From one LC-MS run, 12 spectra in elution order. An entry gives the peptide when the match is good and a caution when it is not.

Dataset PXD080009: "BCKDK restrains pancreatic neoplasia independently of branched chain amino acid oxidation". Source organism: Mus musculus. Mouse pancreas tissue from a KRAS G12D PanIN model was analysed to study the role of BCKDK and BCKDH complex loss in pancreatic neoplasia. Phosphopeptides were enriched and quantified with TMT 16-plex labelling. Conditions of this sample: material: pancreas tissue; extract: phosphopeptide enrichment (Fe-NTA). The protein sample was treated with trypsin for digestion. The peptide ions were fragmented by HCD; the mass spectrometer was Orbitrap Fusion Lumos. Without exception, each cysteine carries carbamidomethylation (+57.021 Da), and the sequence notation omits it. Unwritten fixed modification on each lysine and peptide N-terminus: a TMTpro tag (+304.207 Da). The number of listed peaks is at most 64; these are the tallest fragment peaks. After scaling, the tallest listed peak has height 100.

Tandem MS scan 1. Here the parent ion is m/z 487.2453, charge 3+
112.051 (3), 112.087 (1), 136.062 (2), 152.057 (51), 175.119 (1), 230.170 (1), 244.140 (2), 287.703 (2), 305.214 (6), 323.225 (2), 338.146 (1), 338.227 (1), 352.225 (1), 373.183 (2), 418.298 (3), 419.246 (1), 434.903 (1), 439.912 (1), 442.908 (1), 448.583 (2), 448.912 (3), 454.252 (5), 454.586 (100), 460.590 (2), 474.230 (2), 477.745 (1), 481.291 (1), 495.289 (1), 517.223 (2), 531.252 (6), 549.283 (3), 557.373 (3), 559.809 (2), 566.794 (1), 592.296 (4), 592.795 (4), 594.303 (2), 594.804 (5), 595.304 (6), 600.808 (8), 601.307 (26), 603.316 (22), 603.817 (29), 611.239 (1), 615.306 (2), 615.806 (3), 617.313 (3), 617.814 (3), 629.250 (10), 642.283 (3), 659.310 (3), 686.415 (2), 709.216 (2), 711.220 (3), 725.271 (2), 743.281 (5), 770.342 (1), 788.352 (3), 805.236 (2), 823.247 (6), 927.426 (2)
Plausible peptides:
#1 LREQGTES[+79.9663]R: 0.99
Cleavages seen: 6 of 8
Species: Mus musculus
Precursor neutral mass: 1458.714 Da
Order not shown by the fragments: Q4-T6
Fragment matches: Imm-R-NH3 at 112.087, y1 at 175.119, y2-H3PO4 at 244.140, b2++ at 287.703, cleaved tag at 305.214, b3++ at 352.225, y3-H3PO4 at 373.183, b1 at 418.298, precursor-H3PO4+++ at 454.586, y4-H3PO4 at 474.230, b6++ at 495.289, y5-H3PO4 at 531.252, b2-NH3 at 557.373, b7++ at 559.809, y6-H3PO4 at 659.310, b3-NH3 at 686.415, y7-H3PO4 at 788.352

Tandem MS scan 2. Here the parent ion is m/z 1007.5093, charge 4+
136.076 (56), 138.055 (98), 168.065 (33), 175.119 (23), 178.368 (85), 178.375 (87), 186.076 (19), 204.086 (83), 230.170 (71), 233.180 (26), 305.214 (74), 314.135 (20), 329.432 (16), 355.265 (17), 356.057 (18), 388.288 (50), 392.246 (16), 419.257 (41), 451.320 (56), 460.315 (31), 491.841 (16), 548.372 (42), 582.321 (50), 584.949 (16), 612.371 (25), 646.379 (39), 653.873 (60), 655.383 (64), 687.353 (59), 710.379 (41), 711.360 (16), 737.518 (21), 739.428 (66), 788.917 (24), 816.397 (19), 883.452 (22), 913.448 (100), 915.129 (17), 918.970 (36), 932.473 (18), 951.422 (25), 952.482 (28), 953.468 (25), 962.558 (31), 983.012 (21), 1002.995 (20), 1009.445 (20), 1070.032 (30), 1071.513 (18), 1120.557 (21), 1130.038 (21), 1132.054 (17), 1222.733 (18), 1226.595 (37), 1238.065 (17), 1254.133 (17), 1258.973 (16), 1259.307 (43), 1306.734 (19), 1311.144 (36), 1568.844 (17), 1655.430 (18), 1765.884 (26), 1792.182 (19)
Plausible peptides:
#1 KLS[+79.9663]SSESPAPDTGSSAASGEADTSRPGTQQK: 0.55
#2 KLSSSES[+79.9663]PAPDTGSSAASGEADTSRPGTQQK: 0.20
#3 KLSS[+79.9663]SESPAPDTGSSAASGEADTSRPGTQQK: 0.05
#4 KLSSS[+79.9663]ESPAPDTGSSAASGEADTSRPGTQQK: 0.05
Localization is not certain.
Species: Mus musculus
Precursor neutral mass: 4026.008 Da
Fragment matches for the first candidate: cleaved tag at 305.214, internal-ESP at 314.135, y1 at 451.320, b3-H3PO4++ at 460.315, y9++ at 653.873, b7-H3PO4++ at 655.383, b1 at 737.518, b9-H3PO4++ at 739.428, y14++ at 883.452, y15++ at 918.970, y6 at 962.558, precursor-H3PO4++++ at 983.012, precursor-H2O++++ at 1002.995, y19++ at 1070.032, y20++ at 1120.557, b6-H3PO4 at 1222.733, y22++ at 1226.595, y9 at 1306.734, y14 at 1765.884

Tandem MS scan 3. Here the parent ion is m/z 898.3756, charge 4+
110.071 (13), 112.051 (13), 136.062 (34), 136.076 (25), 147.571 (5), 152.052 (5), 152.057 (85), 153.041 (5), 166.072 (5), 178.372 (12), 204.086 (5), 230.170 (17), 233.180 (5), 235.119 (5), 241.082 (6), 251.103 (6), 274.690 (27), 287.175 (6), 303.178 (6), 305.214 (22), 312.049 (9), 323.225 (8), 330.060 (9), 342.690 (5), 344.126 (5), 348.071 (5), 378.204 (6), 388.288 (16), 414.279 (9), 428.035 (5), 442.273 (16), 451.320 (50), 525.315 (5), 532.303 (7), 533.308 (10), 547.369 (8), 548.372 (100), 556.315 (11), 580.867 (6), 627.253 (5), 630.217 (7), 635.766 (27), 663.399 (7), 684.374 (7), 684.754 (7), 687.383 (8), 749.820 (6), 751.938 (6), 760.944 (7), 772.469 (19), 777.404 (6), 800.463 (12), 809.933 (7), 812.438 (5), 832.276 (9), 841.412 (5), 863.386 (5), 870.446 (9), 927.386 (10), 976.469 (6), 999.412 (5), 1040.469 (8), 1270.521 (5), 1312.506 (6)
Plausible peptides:
#1 HNQGDS[+79.9663]DDDVEEAHPMDGNDSDYDPK: 0.90
Cleavages seen: 7 of 25
Species: Mus musculus
Precursor neutral mass: 3589.473 Da
Order not shown by the fragments: G4-D9, V10-Y23
Fragment matches: Imm-H at 110.071, Imm-Y at 136.076, internal-HP at 235.119, y2++ at 274.690, cleaved tag at 305.214, b3++ at 342.690, internal-PMD at 344.126, a1 at 414.279, b1 at 442.273, y1 at 451.320, y2 at 548.372, b2 at 556.315, internal-PMDGND at 630.217, b9-H3PO4++ at 635.766, y3 at 663.399, b3 at 684.374, b9++ at 684.754, b11-H3PO4++ at 749.820, b7-H3PO4 at 1040.469, b9-H3PO4 at 1270.521

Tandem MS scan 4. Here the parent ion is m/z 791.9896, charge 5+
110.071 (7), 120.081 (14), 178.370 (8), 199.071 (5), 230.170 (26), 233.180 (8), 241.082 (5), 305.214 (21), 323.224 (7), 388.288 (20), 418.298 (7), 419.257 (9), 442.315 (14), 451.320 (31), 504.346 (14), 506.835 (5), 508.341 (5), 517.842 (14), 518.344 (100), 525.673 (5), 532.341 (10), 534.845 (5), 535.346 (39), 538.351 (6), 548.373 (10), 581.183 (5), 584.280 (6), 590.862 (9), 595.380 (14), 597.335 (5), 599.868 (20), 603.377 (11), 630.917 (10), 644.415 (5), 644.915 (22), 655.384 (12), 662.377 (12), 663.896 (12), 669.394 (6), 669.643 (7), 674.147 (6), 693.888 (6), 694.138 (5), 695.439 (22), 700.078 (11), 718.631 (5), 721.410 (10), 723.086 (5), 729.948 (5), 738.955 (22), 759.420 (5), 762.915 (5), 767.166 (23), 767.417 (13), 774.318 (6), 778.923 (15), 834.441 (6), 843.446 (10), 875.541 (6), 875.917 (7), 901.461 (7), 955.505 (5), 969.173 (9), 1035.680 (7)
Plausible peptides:
#1 NLAKPGVTSTS[+79.9663]DS[+79.9663]EDEDDQEGEKK: 0.25
#2 NLAKPGVTS[+79.9663]TSDS[+79.9663]EDEDDQEGEKK: 0.20
#3 NLAKPGVTS[+79.9663]TS[+79.9663]DSEDEDDQEGEKK: 0.20
#4 NLAKPGVTST[+79.9663]S[+79.9663]DSEDEDDQEGEKK: 0.10
Localization is not certain.
Precursor neutral mass: 3954.912 Da
Fragment matches for the first candidate: cleaved tag at 305.214, b1 at 419.257, y2++ at 442.315, y1 at 451.320, a2 at 504.346, y3++ at 506.835, b4++ at 518.344, b2 at 532.341, y4++ at 535.346, y5-H2O++ at 590.862, b6++ at 595.380, y5++ at 599.868, b3 at 603.377, b7++ at 644.915, y6-NH3++ at 655.384, y6++ at 663.896, b8++ at 695.439, y7++ at 721.410, b9-H2O++ at 729.948, b9++ at 738.955, y8++ at 778.923, y9-H2O++ at 834.441, y9++ at 843.446, b4 at 1035.680

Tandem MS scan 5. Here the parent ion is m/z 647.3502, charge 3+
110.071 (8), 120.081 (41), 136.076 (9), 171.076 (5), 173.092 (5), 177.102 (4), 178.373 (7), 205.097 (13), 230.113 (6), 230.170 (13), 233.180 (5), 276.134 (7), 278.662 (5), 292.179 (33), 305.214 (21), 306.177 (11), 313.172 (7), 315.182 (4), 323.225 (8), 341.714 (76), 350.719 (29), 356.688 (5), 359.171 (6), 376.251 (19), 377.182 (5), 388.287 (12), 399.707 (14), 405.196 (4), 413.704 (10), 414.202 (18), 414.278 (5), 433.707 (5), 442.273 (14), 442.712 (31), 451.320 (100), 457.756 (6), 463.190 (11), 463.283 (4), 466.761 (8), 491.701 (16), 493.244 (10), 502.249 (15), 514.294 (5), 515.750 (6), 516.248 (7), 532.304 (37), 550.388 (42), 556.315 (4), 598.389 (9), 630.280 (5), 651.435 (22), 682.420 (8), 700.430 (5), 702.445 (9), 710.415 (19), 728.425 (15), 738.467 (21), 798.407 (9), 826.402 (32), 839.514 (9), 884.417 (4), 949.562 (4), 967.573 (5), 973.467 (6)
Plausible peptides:
#1 ASS[+79.9663]PVFGATSTVK: 0.98
Cleavages seen: 10 of 12
Species: Mus musculus
Precursor neutral mass: 1939.029 Da
Order not shown by the fragments: P4-V5, G7-A8
Fragment matches: Imm-F at 120.081, internal-GAT at 230.113, internal-FGA at 276.134, cleaved tag at 305.214, b1 at 376.251, internal-FGAT at 377.182, y1 at 451.320, b2 at 463.283, b3-H3PO4 at 532.304, y2 at 550.388, b3 at 630.280, y3 at 651.435, b5-H3PO4 at 728.425, y4 at 738.467, a5 at 798.407, b5 at 826.402, y5 at 839.514, y7-H2O at 949.562, y7 at 967.573, b6 at 973.467

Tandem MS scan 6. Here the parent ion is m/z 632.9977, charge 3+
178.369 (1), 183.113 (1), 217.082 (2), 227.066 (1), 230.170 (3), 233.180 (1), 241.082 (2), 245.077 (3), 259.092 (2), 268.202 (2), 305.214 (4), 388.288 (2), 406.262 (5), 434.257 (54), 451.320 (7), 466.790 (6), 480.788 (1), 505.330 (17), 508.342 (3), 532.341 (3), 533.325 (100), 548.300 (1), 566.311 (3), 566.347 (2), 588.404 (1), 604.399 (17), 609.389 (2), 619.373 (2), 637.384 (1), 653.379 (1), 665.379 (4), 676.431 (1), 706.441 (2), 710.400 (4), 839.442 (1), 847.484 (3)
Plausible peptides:
#1 SSSVLS[+79.9663]LEGSDK: 0.90
Cleavages seen: 7 of 11
Species: Mus musculus
Precursor neutral mass: 1895.971 Da
Order not shown by the fragments: S1-S3, L5-L7
Fragment matches: cleaved tag at 305.214, y1 at 451.320, b3-H2O at 548.300, b3 at 566.311, y2 at 566.347, a4 at 637.384, y3 at 653.379, b4 at 665.379, y4 at 710.400, y5 at 839.442, b6-H3PO4 at 847.484

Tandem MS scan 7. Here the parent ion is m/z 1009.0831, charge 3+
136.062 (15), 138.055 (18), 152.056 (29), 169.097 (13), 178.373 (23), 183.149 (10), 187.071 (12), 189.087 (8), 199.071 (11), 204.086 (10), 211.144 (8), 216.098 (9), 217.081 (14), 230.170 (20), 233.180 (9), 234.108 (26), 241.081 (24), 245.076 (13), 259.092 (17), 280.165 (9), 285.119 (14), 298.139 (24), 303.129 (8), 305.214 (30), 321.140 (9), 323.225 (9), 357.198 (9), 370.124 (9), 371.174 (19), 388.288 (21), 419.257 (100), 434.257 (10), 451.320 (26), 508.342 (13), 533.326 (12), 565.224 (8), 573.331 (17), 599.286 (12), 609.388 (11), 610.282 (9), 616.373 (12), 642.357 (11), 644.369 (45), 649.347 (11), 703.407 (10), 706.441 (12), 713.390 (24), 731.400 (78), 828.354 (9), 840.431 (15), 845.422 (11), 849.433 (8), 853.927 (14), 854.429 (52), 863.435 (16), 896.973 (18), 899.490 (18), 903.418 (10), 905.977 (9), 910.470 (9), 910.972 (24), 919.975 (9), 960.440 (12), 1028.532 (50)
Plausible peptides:
#1 NPGASPAEPLCVENDS[+79.9663]SS[+79.9663]LEDASTN: 0.25
#2 NPGASPAEPLCVENDSS[+79.9663]S[+79.9663]LEDASTN: 0.25
#3 NPGASPAEPLCVENDS[+79.9663]S[+79.9663]SLEDASTN: 0.20
#4 NPGASPAEPLCVENDS[+79.9663]SSLEDAS[+79.9663]TN: 0.05
Localization is not certain.
Precursor neutral mass: 3024.227 Da
Fragment matches for the first candidate: y2-H2O at 216.098, y2-NH3 at 217.081, y2 at 234.108, internal-PAE at 298.139, y3-H2O at 303.129, cleaved tag at 305.214, y3 at 321.140, internal-PLC at 371.174, b1 at 419.257, b3 at 573.331, internal-PLCVE at 599.286, a4 at 616.373, b4 at 644.369, a5 at 703.407, b5-H2O at 713.390, b5 at 731.400, b7 at 899.490, b8 at 1028.532

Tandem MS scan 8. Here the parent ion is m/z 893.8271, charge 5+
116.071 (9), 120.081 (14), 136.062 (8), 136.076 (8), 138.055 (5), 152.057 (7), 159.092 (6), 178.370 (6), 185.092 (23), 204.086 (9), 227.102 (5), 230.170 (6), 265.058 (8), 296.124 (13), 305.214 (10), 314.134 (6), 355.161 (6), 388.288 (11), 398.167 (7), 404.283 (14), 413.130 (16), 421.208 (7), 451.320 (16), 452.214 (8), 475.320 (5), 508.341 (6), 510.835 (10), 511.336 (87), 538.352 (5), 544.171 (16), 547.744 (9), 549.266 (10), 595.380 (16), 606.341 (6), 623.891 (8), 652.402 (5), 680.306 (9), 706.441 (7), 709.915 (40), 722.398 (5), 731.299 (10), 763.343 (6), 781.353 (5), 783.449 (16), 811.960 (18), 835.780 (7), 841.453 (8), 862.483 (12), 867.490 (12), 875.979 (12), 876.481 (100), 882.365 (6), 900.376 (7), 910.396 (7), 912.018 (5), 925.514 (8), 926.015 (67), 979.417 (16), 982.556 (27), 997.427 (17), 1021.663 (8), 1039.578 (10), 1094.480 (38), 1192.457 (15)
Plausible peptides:
#1 VGGAKPAGGDFGEVLNSTANATSTMTTEPPPEQMTES[+79.9663]P: 0.85
Cleavages seen: 14 of 37
Species: Mus musculus
Precursor neutral mass: 4464.099 Da
Order not shown by the fragments: G2-K5, P6-A7, S17-E28, P29-S37
Fragment matches: y1 at 116.071, Imm-F at 120.081, y2-H3PO4 at 185.092, internal-EP at 227.102, y2-H2O at 265.058, cleaved tag at 305.214, y3-H3PO4 at 314.134, internal-PEQ at 355.161, internal-PAGGD at 398.167, b1 at 404.283, internal-EPPP at 421.208, internal-PPEQ at 452.214, b5++ at 511.336, internal-PPPEQ at 549.266, b7++ at 595.380, b8++ at 623.891, b9++ at 652.402, internal-PPPEQM at 680.306, b10++ at 709.915, b11++ at 783.449, b12++ at 811.960, b13++ at 876.481, y8-H3PO4 at 900.376, b14++ at 926.015, b15++ at 982.556, y9-H3PO4 at 997.427, b5 at 1021.663, b16++ at 1039.578, y10-H3PO4 at 1094.480, y10 at 1192.457

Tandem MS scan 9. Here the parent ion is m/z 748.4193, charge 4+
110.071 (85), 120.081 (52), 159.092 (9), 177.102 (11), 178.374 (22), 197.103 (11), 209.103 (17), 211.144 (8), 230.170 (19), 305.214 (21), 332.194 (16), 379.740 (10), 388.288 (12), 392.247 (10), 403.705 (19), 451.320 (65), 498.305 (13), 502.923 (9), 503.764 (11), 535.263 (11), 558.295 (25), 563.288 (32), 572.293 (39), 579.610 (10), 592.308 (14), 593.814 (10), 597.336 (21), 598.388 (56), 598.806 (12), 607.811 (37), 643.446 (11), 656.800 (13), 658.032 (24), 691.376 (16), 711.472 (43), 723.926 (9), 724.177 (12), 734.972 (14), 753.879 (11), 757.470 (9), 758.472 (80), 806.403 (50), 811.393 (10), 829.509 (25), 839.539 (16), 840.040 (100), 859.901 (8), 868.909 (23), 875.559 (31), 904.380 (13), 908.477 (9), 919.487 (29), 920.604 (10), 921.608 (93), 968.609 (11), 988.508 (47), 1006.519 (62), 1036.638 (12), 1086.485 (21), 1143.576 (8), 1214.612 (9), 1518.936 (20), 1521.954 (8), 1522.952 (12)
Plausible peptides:
#1 SMS[+79.9663]VDLSHAPLKDPLLFK: 0.90
#2 S[+79.9663]MSVDLSHAPLKDPLLFK: 0.05
Localization is not certain.
Cleavages seen: 10 of 17
Species: Mus musculus
Precursor neutral mass: 2989.648 Da
Order not shown by the fragments: M2-D5, L6-H8, P10-L11, P14-L15
Fragment matches for the first candidate: Imm-H at 110.071, Imm-F at 120.081, internal-HA at 209.103, internal-PL at 211.144, cleaved tag at 305.214, b1 at 392.247, y1 at 451.320, b8-H3PO4++ at 572.293, b3-H3PO4 at 592.308, y2 at 598.388, b9-H3PO4++ at 607.811, internal-PLK at 643.446, b9++ at 656.800, b4-H3PO4 at 691.376, y3 at 711.472, precursor-H3PO4++++ at 723.926, precursor-H3PO4++++ M+1 at 724.177, y7++ at 734.972, internal-PLKD at 758.472, b5-H3PO4 at 806.403, y9++ at 840.040, y10++ at 875.559, b5 at 904.380, b6-H3PO4 at 919.487, y5 at 921.608, internal-PLKDPL at 968.609, b7-H3PO4 at 1006.519, y6 at 1036.638, b7-H2O at 1086.485, b8-H3PO4 at 1143.576, b9-H3PO4 at 1214.612

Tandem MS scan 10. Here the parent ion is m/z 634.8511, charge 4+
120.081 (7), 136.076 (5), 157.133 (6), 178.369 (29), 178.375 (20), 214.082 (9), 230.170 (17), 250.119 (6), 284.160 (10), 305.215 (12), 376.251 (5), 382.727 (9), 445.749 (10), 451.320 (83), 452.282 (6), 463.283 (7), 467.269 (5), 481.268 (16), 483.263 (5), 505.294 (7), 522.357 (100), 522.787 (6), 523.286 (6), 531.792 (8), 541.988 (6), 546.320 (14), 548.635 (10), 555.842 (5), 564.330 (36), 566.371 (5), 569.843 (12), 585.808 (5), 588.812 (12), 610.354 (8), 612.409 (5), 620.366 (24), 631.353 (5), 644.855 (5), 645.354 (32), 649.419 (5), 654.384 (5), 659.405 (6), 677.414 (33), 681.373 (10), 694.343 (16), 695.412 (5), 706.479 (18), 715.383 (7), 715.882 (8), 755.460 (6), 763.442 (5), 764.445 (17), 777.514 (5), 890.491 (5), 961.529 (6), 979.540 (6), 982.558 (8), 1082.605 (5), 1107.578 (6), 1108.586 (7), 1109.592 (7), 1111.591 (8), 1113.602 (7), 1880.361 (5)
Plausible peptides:
#1 SATISGS[+79.9663]ATNLASLTAALAK: 0.98
Cleavages seen: 8 of 19
Species: Mus musculus
Precursor neutral mass: 2535.375 Da
Order not shown by the fragments: S1-A2, G6-T15, A17-L18
Fragment matches: cleaved tag at 305.215, y1 at 451.320, b2 at 463.283, y2 at 522.357, b3-H2O at 546.320, b3 at 564.330, precursor-H3PO4++++ at 610.354, a4 at 649.419, b4-H2O at 659.405, b4 at 677.414, y4 at 706.479, b5 at 764.445, y5 at 777.514, b7-H3PO4 at 890.491, b8-H3PO4 at 961.529

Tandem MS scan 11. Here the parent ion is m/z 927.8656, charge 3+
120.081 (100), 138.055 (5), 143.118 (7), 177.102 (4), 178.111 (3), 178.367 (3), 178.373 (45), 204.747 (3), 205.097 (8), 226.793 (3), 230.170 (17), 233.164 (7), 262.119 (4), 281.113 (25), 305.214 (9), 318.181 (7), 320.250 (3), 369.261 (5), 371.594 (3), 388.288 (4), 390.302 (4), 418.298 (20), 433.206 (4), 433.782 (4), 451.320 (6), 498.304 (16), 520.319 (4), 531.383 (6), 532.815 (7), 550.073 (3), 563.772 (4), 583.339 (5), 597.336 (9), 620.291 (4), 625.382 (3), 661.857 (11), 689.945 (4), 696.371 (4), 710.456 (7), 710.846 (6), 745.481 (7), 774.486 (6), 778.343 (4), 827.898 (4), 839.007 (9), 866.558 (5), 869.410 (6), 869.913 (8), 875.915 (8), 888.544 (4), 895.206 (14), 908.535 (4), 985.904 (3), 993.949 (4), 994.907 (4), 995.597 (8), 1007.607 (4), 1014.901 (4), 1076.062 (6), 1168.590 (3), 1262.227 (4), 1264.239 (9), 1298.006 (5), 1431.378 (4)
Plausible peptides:
#1 IIVDELKQEVIS[+79.9663]TSSK: 0.60
#2 IIVDELKQEVIST[+79.9663]SSK: 0.35
Localization is not certain.
Species: Mus musculus
Precursor neutral mass: 2780.575 Da
Fragment matches for the first candidate: cleaved tag at 305.214, a1 at 390.302, b1 at 418.298, y1 at 451.320, b2 at 531.383, y3 at 625.382, b7++ at 710.456, b4 at 745.481, b8++ at 774.486, b9++ at 839.007, b10++ at 888.544, precursor-H3PO4+++ at 895.206, y6-H3PO4 at 908.535, y7-H3PO4 at 1007.607

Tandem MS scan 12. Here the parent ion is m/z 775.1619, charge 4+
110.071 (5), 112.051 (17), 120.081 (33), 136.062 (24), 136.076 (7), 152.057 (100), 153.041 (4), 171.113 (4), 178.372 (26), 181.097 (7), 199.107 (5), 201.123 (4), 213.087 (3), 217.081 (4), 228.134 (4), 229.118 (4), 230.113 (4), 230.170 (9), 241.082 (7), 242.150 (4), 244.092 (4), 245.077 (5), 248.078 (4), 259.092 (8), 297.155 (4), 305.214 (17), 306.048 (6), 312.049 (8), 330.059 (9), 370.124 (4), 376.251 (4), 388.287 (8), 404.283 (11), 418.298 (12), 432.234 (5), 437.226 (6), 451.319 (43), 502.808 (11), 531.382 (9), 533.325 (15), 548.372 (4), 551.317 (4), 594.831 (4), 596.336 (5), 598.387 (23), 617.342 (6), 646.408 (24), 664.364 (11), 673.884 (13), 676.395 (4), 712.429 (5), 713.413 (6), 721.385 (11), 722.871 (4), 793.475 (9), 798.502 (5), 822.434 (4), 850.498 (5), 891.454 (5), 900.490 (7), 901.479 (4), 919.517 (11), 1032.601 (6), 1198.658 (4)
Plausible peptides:
#1 LLDFGS[+79.9663]LSNLQVTQPTVGMNFK: 0.80
#2 LLDFGSLS[+79.9663]NLQVTQPTVGMNFK: 0.20
Localization is not certain.
Species: Mus musculus
Precursor neutral mass: 3096.618 Da
Fragment matches for the first candidate: Imm-F at 120.081, cleaved tag at 305.214, b1 at 418.298, y1 at 451.319, b2 at 531.382, y2 at 598.387, b3 at 646.408, y3 at 712.429, b4 at 793.475, b5 at 850.498, y5 at 900.490, b6-H3PO4 at 919.517, b7-H3PO4 at 1032.601